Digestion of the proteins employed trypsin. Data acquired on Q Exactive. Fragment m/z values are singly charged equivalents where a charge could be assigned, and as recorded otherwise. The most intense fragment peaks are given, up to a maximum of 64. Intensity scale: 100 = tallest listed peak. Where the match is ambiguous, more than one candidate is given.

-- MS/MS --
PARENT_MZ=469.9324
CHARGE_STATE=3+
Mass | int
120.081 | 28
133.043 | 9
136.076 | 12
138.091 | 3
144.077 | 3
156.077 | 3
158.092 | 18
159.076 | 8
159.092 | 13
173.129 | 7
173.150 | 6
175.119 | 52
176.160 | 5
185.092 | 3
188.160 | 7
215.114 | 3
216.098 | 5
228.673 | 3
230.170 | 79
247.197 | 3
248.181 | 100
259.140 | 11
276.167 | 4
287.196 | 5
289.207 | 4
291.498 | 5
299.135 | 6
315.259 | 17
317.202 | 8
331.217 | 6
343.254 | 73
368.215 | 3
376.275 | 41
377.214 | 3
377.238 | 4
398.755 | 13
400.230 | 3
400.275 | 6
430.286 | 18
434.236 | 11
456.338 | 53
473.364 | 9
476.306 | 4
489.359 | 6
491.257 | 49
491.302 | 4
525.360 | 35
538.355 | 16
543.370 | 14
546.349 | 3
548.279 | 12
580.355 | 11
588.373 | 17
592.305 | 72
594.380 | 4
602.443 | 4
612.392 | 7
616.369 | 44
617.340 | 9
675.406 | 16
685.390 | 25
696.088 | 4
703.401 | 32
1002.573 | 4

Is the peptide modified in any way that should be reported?
Yes, the following: a TMT 6/10/11-plex tag on the N-terminus and carbamidomethylation on C3.

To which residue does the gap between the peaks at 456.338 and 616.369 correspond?
The residue matching the gap of 160.031 is cysteine (C) with carbamidomethylation, residue mass 160.031.

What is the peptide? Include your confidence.
[TMT6plex]-LLC[Carbamidomethyl]SITGGTTR
Conf.: 99%
Competing matches: nothing close

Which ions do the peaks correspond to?
| m/z | ion |
|---|---|
| 133.043 | imm C(cam) |
| 158.092 | y1-NH3 |
| 159.076 | int TG |
| 175.119 | y1 |
| 216.098 | int TGG |
| 230.170 | whole tag |
| 259.140 | y2-NH3 |
| 276.167 | y2 |
| 315.259 | a1 |
| 343.254 | b1 |
| 377.214 | y3 |
| 434.236 | y4 |
| 456.338 | b2 |
| 491.257 | y5 |
| 588.373 | a3 |
| 592.305 | y6 |
| 616.369 | b3 |
| 675.406 | a4 |
| 685.390 | b4-H2O |
| 703.401 | b4 |